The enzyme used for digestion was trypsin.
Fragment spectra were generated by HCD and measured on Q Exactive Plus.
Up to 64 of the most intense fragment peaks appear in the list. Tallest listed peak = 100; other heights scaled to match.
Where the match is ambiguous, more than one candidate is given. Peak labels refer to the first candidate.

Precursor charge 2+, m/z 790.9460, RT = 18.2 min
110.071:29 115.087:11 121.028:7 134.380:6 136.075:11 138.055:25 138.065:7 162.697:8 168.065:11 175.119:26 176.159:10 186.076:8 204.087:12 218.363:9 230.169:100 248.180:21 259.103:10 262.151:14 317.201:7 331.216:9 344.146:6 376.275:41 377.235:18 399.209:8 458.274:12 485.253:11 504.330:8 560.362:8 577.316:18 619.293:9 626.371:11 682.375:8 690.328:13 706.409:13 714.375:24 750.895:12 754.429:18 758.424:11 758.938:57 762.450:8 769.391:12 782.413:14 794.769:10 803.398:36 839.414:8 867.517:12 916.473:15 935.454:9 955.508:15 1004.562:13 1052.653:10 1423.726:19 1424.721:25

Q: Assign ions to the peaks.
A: 376.275 = y1, 626.371 = y3, 754.429 = y4, 867.517 = y5, 1004.562 = y6, 377.235 = b1, 577.316 = b3, 714.375 = b4, 955.508 = b6, 110.071 = immonium H, 136.075 = immonium Y, 230.169 = intact tag

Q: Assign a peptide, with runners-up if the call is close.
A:
- (tmt)-FAEHLQSYK(tmt) | 99%